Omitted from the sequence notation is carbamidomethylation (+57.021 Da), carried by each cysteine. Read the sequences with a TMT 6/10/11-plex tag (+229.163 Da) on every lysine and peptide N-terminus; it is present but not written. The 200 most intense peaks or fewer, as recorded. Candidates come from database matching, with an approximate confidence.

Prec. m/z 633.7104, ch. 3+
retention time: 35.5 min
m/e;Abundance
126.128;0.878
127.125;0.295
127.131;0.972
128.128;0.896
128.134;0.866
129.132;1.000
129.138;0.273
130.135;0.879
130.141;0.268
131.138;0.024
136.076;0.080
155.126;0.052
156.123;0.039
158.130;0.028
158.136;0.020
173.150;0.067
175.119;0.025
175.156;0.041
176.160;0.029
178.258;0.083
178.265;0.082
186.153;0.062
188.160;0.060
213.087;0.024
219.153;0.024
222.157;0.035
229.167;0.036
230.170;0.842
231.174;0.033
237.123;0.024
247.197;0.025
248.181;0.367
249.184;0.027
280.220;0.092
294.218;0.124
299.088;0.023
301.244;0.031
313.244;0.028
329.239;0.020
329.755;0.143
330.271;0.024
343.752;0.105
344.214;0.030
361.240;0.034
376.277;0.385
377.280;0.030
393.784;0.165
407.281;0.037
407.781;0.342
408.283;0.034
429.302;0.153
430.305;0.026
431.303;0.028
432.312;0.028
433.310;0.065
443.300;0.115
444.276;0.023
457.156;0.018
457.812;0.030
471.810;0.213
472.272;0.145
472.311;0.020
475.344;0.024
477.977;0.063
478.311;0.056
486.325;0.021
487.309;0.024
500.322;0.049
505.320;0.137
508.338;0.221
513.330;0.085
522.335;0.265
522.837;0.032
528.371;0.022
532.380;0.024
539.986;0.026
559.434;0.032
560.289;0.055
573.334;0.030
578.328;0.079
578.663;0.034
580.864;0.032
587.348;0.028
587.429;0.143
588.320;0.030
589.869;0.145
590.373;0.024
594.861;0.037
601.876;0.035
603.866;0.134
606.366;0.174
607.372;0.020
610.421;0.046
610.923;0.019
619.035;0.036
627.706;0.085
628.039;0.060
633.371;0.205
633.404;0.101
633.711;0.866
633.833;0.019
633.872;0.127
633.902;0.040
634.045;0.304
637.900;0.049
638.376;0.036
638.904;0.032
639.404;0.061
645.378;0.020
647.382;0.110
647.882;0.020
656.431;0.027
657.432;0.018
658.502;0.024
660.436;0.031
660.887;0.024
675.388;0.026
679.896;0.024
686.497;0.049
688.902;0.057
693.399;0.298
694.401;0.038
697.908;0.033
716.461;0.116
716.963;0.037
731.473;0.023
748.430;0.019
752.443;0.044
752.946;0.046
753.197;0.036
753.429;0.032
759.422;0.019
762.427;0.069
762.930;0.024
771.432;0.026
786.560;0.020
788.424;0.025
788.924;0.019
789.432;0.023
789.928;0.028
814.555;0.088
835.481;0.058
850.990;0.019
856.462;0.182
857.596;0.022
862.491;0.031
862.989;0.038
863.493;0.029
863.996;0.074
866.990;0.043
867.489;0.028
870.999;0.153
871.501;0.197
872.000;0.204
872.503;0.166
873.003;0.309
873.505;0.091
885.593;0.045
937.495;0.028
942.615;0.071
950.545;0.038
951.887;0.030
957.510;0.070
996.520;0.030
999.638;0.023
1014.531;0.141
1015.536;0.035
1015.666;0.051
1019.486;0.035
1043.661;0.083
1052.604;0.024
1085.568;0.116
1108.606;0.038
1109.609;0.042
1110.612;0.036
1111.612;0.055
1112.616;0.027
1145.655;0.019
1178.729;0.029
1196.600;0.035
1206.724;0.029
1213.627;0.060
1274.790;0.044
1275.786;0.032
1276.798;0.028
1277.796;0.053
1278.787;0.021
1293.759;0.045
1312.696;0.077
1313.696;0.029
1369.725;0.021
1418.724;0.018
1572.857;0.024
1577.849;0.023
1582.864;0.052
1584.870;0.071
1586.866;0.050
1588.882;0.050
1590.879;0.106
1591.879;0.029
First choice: KVQAGTYSTEK
Assignment confidence: secure, 99%
Mods: only the fixed ones
Calculated mass: 1898.1082 Da
Mass error: +0.6 ppm
Share of listed intensity explained: 63%
Bonds covered: 10 of 10
Source protein: Neuroguidin (Ngdn, G3HDG3)
Observed mass: 1898.109 Da
Order not fixed by the main ion series: none
Annotation: reporter ion (126.128), reporter ion (127.125), reporter ion (127.131), reporter ion (128.128), reporter ion (128.134), reporter ion (129.132), reporter ion (129.138), reporter ion (130.135), reporter ion (130.141), reporter ion (131.138), immonium Y (136.076), tag ion (230.170), tag ion isotope (231.174), b1^2+ (294.218), b2^2+ (343.752), y1 (376.277), y1 isotope (377.280), b3^2+ (407.781), b3^2+ isotope (408.283), b4^2+ (443.300), b5^2+ (471.810), b5^2+ isotope (472.311), y2-H2O (487.309), y2 (505.320), b6-H2O^2+ (513.330), b6^2+ (522.335), b6^2+ isotope (522.837), a1 (559.434), b1 (587.429), b7-H2O^2+ (594.861), b7^2+ (603.866), y3 (606.366), y3 isotope (607.372), precursor-H2O^3+ (627.706), precursor-H2O^3+ isotope (628.039), precursor^3+ (633.711), b8-H2O^2+ (638.376), b8^2+ (647.382), b8^2+ isotope (647.882), a2 (658.502), y4-H2O (675.388), b2 (686.497), b9-H2O^2+ (688.902), y4 (693.399), y4 isotope (694.401), b9^2+ (697.908), b10-H2O^2+ (753.429), b10^2+ (762.427), b10^2+ isotope (762.930), a3 (786.560), b3 (814.555), y5 (856.462), a4 (857.596), b4 (885.593), b5 (942.615), y6 (957.510), y7-H2O (996.520), y7 (1014.531), y7 isotope (1015.536), a6 (1015.666), b6 (1043.661), y8 (1085.568), a7 (1178.729), y9-NH3 (1196.600), b7 (1206.724), y9 (1213.627), b8 (1293.759), y10 (1312.696), y10 isotope (1313.696)

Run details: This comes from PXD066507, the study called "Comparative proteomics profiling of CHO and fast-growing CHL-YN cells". Sample origin: Cricetulus griseus. Recorded for this sample: tmt channels: CHO-K1-IgG cells, CHL-YN-IgG cells, lung tissue (triplicates); fraction: 12. Enzyme used for proteolysis: trypsin. The mass spectrometer used was Orbitrap Fusion Lumos, with HCD as the fragmentation method.